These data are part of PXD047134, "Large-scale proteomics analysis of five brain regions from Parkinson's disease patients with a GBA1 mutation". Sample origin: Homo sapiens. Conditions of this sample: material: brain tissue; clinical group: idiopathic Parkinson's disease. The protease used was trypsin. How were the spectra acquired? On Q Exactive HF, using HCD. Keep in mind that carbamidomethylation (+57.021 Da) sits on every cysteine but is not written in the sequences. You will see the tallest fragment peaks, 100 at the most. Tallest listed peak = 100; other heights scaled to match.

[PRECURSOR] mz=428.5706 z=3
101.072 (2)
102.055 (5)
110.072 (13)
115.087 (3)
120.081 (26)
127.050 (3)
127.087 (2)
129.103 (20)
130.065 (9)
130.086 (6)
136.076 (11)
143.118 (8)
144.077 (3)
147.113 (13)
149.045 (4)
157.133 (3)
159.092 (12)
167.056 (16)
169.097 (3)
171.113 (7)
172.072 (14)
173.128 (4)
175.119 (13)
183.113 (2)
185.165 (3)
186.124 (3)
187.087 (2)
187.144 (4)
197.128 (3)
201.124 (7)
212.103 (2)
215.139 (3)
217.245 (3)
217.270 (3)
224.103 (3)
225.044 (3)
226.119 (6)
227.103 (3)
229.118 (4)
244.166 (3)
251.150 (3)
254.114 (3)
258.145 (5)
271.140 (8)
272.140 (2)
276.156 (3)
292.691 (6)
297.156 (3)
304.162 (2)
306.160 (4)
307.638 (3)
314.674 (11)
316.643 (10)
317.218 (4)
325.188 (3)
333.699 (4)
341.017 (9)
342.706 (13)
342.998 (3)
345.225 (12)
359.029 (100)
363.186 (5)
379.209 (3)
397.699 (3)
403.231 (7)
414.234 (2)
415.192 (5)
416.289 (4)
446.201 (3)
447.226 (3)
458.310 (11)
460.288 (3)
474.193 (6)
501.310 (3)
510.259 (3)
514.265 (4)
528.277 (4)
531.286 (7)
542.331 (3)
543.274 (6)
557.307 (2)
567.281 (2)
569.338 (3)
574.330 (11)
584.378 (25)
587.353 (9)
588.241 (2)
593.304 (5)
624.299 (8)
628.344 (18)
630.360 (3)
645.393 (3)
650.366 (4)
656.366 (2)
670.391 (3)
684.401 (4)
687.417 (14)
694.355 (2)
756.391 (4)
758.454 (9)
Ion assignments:
ion	m/z
y1 +R	175.119
y2 +E	304.162
y3 +V	403.231
y4 +Q	531.286
y5 +P	628.344
y5 2+	314.674
b2 +GK	186.124
b4 +EV	414.234
b5 +E	543.274
b5 2+	272.140
b6 +I	656.366
y4-NH3	514.265
y5-NH3 2+	306.160
b2-NH3	169.097
b3-H2O	297.156
immonium Q	101.072
immonium E	102.055
Candidates, best first:
* GKEVEIPQVER - very likely
Formula: C55H94N16O19
Calculated monoisotopic mass: 1282.6881 Da
Precursor error: +1.4 ppm
Explained intensity: 14%
From protein: Major facilitator superfamily domain-containing protein 6 (MFSD6, Q6ZSS7)
Organism: Homo sapiens
Measured neutral mass: 1282.690 Da
Residues whose order the peaks leave open: G1-K2, E3-V4
Apparently also in the isolation window: VALNTLAR, charge 2, m/z 429.26; its peaks: b2 171.113, y4 460.288, y5 574.330, y6 687.417, y7 758.454